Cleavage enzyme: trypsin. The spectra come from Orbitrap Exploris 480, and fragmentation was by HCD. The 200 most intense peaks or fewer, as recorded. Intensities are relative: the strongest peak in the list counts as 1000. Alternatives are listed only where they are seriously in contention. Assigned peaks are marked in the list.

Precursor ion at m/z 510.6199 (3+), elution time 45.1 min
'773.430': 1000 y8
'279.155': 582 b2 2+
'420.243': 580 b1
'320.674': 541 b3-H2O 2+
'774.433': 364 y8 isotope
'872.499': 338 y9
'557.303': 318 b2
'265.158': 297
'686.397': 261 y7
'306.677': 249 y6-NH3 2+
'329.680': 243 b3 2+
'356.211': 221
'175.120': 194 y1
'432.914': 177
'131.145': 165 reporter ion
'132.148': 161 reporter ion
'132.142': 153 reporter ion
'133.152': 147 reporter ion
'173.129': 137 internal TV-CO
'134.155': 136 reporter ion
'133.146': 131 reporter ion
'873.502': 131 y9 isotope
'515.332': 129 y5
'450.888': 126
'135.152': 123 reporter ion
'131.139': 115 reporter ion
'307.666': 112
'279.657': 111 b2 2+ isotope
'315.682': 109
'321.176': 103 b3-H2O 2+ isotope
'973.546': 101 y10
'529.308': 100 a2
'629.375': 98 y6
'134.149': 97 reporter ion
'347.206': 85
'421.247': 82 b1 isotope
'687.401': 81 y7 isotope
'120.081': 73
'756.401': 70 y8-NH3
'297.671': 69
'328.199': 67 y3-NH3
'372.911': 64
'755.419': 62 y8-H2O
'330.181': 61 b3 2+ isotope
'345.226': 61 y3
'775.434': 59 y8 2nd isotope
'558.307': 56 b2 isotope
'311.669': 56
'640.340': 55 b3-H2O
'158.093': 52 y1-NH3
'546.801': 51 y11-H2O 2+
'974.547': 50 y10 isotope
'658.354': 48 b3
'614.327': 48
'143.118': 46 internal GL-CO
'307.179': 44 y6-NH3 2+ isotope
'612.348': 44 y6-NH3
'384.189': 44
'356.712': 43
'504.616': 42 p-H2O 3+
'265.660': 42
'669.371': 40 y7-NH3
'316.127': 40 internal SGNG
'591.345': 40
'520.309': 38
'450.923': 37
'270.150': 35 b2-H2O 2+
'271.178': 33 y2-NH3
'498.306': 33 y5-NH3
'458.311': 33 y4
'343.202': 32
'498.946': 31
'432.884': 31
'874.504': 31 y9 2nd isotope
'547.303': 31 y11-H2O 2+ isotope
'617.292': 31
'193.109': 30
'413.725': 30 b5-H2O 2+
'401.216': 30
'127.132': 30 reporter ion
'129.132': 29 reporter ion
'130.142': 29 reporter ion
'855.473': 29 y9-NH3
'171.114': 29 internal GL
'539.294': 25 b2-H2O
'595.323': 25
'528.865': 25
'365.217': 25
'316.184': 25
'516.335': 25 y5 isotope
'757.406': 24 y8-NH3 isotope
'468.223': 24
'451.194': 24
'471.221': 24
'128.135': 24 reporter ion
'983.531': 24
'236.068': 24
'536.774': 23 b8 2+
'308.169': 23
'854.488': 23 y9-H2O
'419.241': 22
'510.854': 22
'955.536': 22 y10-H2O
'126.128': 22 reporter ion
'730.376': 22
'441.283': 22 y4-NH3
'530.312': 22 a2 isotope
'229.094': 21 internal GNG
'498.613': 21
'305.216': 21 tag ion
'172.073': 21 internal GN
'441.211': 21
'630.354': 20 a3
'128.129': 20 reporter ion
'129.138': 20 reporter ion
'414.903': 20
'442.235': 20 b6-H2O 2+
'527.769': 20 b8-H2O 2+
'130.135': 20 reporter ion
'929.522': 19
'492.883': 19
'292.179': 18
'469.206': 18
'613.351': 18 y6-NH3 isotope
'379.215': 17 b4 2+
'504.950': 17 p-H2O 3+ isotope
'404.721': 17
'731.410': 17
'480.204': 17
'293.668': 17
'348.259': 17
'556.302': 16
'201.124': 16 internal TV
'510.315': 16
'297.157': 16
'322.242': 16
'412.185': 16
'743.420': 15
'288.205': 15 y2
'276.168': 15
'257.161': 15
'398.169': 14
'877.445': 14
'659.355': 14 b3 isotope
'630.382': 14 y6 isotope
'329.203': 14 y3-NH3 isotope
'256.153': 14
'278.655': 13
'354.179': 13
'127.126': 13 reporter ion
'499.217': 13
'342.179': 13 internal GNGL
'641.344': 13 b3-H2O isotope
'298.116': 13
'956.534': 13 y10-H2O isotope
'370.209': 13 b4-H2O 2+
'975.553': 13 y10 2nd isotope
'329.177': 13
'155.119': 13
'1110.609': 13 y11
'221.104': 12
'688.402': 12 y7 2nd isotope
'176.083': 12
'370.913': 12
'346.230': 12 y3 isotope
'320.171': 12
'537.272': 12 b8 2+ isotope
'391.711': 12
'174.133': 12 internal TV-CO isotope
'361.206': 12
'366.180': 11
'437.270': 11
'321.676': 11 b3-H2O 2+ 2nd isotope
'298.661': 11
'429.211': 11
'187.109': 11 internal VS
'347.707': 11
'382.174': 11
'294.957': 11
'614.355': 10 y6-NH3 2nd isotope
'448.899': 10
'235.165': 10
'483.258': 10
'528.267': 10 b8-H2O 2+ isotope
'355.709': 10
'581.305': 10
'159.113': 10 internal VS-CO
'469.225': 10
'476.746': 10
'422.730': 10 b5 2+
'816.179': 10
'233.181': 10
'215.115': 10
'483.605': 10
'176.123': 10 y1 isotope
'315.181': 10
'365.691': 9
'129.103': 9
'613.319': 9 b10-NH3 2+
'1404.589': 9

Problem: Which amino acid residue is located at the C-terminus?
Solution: The residue is arginine (R).

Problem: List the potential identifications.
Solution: (tmtpro)-DHTVSGNGLGIR (firm, 99%)

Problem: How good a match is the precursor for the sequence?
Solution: Theoretical m/z 510.6167; mass error +6.3 ppm.

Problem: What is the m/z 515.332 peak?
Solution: The peak at m/z 515.332 is assigned to y5, which represents the last 5 residues (GLGIR), charge 1+.

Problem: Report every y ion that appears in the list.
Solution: y1, y2, y3, y4, y5, y6, y7, y8, y9, y10 and y11.

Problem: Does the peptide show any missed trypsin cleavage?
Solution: No site was missed.